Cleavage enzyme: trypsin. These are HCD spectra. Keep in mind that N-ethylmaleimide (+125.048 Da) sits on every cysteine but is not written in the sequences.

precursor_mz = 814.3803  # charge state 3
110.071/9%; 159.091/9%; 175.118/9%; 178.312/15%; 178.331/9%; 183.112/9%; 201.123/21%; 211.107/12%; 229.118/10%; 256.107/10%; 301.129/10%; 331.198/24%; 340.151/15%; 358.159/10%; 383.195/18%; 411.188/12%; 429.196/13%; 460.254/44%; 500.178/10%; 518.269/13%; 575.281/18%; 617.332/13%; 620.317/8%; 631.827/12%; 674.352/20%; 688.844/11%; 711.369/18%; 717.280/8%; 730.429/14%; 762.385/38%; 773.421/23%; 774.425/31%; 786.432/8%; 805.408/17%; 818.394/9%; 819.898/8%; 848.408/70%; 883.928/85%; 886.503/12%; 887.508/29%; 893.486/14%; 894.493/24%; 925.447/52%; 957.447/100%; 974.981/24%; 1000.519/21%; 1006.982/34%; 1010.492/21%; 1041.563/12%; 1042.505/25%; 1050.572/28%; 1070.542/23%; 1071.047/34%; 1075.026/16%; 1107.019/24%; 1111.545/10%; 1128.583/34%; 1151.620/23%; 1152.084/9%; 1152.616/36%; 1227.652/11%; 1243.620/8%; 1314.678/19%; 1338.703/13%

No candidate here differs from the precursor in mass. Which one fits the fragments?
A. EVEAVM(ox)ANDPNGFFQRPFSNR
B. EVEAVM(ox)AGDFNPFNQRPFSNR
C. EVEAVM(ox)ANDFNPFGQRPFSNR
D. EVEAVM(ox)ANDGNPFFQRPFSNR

EVEAVM(ox)AGDFNPFNQRPFSNR, option B.

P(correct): 99%
Fragment annotation:
957.447,y16^2
883.928,y15^2
848.408,y14^2
925.447,y16-CH4SO^2
762.385,y12^2
1006.982,y17^2
1042.505,y18^2
974.981,y17-CH4SO^2
1107.019,y19^2
1000.519,y8-H2O
201.123,a2
1075.026,y19-CH4SO^2
340.151,b3-H2O
429.196,b4
411.188,b4-H2O
631.827,y10^2
211.107,b2-H2O
688.844,y11^2
358.159,b3
229.118,b2
175.118,y1
819.898,y13^2
620.317,y5
Likely interfering peptide: TSTWTYLVVDPSTR, 2+, precursor 813.41. Ions: y4 460.254, y5 575.281, y6 674.352, y7 773.421, y8 886.503